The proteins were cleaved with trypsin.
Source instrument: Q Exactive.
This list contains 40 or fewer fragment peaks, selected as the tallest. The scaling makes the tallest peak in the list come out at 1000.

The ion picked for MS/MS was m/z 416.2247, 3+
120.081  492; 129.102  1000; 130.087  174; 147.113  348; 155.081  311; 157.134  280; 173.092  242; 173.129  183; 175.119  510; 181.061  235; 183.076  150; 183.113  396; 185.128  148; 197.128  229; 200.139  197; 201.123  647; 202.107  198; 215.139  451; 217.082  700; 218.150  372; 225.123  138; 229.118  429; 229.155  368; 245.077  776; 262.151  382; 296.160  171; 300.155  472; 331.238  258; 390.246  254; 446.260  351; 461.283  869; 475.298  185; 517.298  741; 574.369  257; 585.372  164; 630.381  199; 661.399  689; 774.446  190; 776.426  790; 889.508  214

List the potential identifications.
{"LDELDSIAKSR": "very high, 99%"}

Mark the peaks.
| m/z | ion |
|---|---|
| 461.283 | y4 |
| 776.426 | y7 |
| 661.399 | y6 |
| 201.123 | a2 |
| 175.119 | y1 |
| 229.118 | b2 |
| 262.151 | y2 |
| 574.369 | y5 |
| 390.246 | y3 |
| 889.508 | y8 |

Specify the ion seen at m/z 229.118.
m/z 229.118, ion b2, the first 2 residues (LD), charge 1+.

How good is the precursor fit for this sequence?
The mass error is -3.4 ppm, as the calculated m/z is 416.2261.

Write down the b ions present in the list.
b2.

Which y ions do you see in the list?
y1, y2, y3, y4, y5, y6, y7 and y8.